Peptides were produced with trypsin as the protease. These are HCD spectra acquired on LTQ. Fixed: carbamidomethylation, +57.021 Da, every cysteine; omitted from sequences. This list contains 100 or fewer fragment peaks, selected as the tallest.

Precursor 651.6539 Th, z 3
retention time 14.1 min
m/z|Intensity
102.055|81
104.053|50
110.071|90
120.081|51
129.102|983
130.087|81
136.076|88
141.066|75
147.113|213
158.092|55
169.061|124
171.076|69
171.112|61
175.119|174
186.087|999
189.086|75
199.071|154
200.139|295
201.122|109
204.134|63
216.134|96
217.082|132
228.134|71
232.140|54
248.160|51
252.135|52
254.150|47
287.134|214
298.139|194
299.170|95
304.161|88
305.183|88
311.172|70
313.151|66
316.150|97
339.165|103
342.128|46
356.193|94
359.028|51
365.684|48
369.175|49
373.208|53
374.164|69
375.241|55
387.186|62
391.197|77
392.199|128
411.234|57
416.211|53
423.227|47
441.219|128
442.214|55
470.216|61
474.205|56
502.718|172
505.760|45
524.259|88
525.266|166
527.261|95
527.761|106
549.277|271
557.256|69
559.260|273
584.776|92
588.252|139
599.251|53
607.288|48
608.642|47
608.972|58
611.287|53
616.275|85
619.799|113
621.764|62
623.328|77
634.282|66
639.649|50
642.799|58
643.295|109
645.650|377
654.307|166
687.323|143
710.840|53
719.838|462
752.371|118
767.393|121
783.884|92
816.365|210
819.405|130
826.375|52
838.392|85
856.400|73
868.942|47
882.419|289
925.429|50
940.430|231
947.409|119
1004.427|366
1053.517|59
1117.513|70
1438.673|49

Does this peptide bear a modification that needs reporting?
No, none.

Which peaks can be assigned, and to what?
129.102 is y_1-H2O; 719.838 is y_13(2+); 645.650 is prec-H2O(3+); 882.419 is y_8; 549.277 is y_10(2+); 147.113 is y_1; 298.139 is b_3-H2O; 654.307 is y_6; 525.266 is y_5; 199.071 is b_2-H2O; 217.082 is b_2; 819.405 is y_15(2+); 767.393 is y_7; 527.761 is b_10-NH3(2+); 316.150 is b_3; 527.261 is b_10-H2O(2+); 584.776 is b_11-H2O(2+); 783.884 is y_14(2+); 305.183 is y_3; 136.076 is imm. Y; 838.392 is b_8-H2O; 130.087 is y_1-NH3; 102.055 is a_1; 189.086 is a_2; 856.400 is b_8; 557.256 is internal PEDSK; 387.186 is b_4; 1053.517 is b_10-H2O; 608.972 is y_17(3+) M+1; 248.160 is y_2; 925.429 is b_9-H2O; 369.175 is b_4-H2O; 1438.673 is y_13; 868.942 is y_16(2+); 608.642 is y_17(3+); 342.128 is internal PED; 505.760 is y_9(2+)

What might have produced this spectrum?
ESVAKPEDSKDIEGYGTK
How sure: 99%